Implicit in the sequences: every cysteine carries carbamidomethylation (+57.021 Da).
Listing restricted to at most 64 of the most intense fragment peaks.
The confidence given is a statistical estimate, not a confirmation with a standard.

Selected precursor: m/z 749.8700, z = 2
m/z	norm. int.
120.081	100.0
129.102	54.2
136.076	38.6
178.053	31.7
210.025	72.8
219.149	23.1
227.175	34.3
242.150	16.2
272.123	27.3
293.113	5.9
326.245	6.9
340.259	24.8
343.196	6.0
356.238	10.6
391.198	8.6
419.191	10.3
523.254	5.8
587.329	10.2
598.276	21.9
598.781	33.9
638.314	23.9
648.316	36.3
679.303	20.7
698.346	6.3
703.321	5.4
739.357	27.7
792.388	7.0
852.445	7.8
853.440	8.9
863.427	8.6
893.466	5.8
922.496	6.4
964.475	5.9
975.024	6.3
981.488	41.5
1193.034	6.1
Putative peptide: GVDFVELTGGTFEK, 0.90
Intensity explained: 39%
From protein: NADH:flavin oxidoreductase/NADH oxidase N-terminal domain-containing protein (CELE_F17A9.5, O16215)
Protein positions: 277-290
Organism: Caenorhabditis elegans
Residues whose order the peaks leave open: G1-D3, G9-K14
Assignments:
120.081 → imm. F
129.102 → a2
981.488 → y9
739.357 → y7
272.123 → b3
638.314 → y6
419.191 → b4
391.198 → a4
852.445 → y8

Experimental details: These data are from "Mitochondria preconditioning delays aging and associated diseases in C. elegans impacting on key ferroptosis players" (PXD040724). This one is from Caenorhabditis elegans. The study asks whether mild iron depletion, through frataxin silencing or the iron chelator bipyridine, protects C. elegans against hypoxia-, age- and proteotoxicity-induced neuromuscular decline, possibly by counteracting ferroptosis. Proteomics of worm lysates was used to examine the mechanism. Sample conditions: material: whole worms; extract: tryptic digest of worm lysate. Cleaved with trypsin. Spectrometer: Q Exactive.